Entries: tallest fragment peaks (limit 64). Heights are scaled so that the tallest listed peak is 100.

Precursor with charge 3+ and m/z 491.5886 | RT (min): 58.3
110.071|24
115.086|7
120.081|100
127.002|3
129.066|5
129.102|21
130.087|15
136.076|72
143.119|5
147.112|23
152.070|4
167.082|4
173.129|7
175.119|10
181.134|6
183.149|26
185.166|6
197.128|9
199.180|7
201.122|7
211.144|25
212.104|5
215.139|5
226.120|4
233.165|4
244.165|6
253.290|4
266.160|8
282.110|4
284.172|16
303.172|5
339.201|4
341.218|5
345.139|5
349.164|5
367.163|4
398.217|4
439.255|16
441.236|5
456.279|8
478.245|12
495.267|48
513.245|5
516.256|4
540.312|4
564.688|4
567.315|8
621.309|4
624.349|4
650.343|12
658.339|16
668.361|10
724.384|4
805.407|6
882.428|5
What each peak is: imm(F) at 120.081, imm(Y) at 136.076, y4 at 495.267, a2 at 183.149, b2 at 211.144, imm(H) at 110.071, y1 at 147.112, y1-H2O at 129.102, b4 at 439.255, y2 at 284.172, y1-NH3 at 130.087, y4-NH3 at 478.245, b6 at 668.361, b5 at 567.315, y2-H2O at 266.160, y6 at 805.407, int. PN at 212.104, int. DQT at 345.139, int. PNH at 349.164, y3 at 398.217
Match: PLIDQTFYPNHK
Probability: 0.99
Modified residues: none
Molecular formula: C69H101N17O19
Precursor mass error: -1.4 ppm
Explained intensity: 69%
Bond coverage: 8 of 11
Precursor neutral mass: 1471.744 Da
Cleavage: one end was not made by the enzyme

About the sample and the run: Organisms in this study: Homo sapiens and Mus musculus. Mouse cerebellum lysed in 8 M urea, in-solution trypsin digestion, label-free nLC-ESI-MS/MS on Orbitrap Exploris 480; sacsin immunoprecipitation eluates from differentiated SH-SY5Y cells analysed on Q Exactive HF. Enzymatic digestion was performed using trypsin. Fragment ions were generated by HCD.